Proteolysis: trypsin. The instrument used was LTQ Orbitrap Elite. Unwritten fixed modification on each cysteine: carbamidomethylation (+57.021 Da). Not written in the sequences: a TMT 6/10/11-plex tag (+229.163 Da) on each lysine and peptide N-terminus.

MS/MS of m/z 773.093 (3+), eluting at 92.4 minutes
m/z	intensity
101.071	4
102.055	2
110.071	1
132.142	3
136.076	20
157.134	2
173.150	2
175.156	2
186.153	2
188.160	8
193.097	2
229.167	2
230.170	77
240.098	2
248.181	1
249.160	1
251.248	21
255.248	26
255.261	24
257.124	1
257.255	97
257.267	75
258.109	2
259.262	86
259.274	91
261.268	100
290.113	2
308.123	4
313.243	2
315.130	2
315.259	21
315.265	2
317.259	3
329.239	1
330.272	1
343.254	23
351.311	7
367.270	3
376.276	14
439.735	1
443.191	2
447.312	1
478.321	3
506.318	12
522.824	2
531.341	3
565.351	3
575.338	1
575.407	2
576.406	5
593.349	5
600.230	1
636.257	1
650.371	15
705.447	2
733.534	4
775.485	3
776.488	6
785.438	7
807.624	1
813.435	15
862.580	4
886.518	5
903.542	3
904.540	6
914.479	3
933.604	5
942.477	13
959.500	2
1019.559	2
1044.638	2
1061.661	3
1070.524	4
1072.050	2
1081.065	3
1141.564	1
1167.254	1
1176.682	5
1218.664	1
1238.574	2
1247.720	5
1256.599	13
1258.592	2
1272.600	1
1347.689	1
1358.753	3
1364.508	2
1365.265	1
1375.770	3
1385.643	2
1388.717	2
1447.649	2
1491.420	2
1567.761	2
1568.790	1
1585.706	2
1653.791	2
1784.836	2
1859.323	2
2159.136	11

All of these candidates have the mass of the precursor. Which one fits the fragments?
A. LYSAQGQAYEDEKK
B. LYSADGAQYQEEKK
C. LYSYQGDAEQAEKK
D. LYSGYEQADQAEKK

Option D: LYSGYEQADQAEKK. Counting the matched b and y ions gives 7 for A, 7 for B, 11 for C and 15 for D.

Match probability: 99%
Ions assigned: {"376.28": "y1", "733.53": "y2", "367.27": "y2++", "862.58": "y3", "933.60": "y4", "1061.66": "y5", "531.34": "y5++", "343.25": "b1", "506.32": "b2", "593.35": "b3", "650.37": "b4", "813.44": "b5", "942.48": "b6", "1141.56": "b8", "1256.60": "b9", "1044.64": "y5-NH3", "522.82": "y5-NH3++", "575.34": "b3-H2O", "315.26": "a1", "478.32": "a2", "565.35": "a3", "785.44": "a5", "914.48": "a6", "290.11": "int YSG-H2O", "308.12": "int YSG", "315.13": "int QAD", "443.19": "int QADQ", "101.07": "imm. Q", "102.06": "imm. E", "136.08": "imm. Y", "230.17": "intact tag"}